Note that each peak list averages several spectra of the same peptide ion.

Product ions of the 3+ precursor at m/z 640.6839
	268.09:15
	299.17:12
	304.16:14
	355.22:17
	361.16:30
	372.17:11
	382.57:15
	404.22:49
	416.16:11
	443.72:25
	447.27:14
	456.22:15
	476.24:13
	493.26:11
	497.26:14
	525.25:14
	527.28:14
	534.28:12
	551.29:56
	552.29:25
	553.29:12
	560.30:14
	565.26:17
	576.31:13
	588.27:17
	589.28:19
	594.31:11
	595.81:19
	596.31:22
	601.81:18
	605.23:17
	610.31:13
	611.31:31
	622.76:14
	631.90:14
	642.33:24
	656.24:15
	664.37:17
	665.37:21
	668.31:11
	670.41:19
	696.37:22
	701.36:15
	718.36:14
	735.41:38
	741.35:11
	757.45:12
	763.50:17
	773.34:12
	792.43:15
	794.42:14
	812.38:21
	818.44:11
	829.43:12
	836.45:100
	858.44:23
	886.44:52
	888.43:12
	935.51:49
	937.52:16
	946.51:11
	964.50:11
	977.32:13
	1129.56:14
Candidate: VQC[Carbamidomethyl]SLLQGVVTALFAASR
Probability: 0.99
Calculated mass: 1919.0299 Da
Cleavages seen: 10 of 17
Residues whose order the peaks leave open: V1-L5, A15-R18
Peak assignments: [(299.17, "int(LQG)"), (404.22, "y4+"), (551.29, "y5+"), (552.29, "y5+ 13C"), (553.29, "y5+ 13C2"), (588.27, "b5+"), (601.81, "y12-NH3++"), (664.37, "y6+"), (701.36, "b6+"), (718.36, "y7-NH3+"), (735.41, "y7+"), (812.38, "b7-NH3+"), (818.44, "y8-H2O+"), (829.43, "b7+"), (836.45, "y8+"), (858.44, "a8+"), (886.44, "b8+"), (935.51, "y9+")]

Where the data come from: The analysed material came from Zea mays. Fragmentation method: CID.